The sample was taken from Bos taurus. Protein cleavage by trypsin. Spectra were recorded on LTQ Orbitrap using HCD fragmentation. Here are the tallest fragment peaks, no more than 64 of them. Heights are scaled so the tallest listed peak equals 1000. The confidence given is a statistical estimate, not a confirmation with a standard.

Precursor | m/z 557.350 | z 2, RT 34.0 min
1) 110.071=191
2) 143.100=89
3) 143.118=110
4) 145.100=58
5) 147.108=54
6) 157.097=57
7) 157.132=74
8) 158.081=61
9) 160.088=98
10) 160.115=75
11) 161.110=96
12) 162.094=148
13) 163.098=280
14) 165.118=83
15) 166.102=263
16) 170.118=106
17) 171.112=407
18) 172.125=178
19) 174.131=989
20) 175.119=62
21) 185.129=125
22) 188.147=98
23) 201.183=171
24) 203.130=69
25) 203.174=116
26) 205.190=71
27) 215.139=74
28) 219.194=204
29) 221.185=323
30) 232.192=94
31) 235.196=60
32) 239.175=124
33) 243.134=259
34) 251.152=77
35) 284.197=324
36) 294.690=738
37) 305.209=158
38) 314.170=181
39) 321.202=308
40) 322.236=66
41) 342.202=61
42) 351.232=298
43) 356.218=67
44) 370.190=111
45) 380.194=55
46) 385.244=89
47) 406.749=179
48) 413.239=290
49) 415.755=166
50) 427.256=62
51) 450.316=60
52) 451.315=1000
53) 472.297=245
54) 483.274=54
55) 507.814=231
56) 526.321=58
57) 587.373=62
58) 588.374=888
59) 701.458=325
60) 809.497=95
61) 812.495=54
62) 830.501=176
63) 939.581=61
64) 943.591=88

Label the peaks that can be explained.
y1 451.32, y2 588.37, y3 701.46, y4 830.50, y4++ 415.76, y5 943.59, y5++ 472.30, y6++ 507.81, b2 171.11, b3 284.20, b4 413.24, b5 526.32, y4-H2O 812.50, y4-H2O++ 406.75, a2 143.12, a4 385.24, internal ALE 314.17, internal LEL 356.22, internal ELH 380.19, internal ALEL 427.26, imm H 110.07, intact tag 305.21

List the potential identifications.
VALELHK[iTRAQ8plex] [0.99]

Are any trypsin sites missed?
Zero missed sites.

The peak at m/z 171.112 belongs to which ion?
m/z 171.112 is b2: the first 2 residues (VA), charge 1+.